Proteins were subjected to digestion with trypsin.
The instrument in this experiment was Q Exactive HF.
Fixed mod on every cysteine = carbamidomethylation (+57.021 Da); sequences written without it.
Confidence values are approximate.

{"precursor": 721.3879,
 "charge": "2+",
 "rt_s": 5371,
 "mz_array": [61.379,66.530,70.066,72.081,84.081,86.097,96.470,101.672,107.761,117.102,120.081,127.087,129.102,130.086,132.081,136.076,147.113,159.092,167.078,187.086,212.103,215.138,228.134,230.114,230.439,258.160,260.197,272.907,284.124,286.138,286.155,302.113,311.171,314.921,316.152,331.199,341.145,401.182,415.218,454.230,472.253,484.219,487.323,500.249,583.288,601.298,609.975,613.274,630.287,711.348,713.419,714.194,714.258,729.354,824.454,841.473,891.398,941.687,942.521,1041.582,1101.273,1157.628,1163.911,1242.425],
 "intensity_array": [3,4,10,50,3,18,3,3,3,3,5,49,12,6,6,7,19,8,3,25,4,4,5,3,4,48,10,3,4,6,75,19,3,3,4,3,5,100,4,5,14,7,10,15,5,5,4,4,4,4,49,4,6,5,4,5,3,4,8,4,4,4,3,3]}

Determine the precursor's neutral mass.
The value is 1440.761 Da, the product of (m/z − 1.00728) and 2.

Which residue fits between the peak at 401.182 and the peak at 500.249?
The two peaks differ by 99.067; this matches valine (V), residue mass 99.068.

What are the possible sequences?
VWDVTQPENIIK
Confidence: firm, 99%

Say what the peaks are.
y1 147.113; y2 260.197; y4 487.323; y6 713.419; y7 841.473; y8 942.521; b2 286.155; b3 401.182; b4 500.249; b5 601.298; b6 729.354; y1-H2O 129.102; y1-NH3 130.086; y7-NH3 824.454; b5-H2O 583.288; b6-H2O 711.348; a2 258.160; a4 472.253; internal TQ-H2O 212.103; internal NI 228.134; internal TQ 230.114; internal WD 302.113; internal DVT 316.152; internal PEN 341.145; internal PENI 454.230; Imm-P 70.066; Imm-V 72.081; Imm-K-NH3 84.081; Imm-L/I 86.097; Imm-W 159.092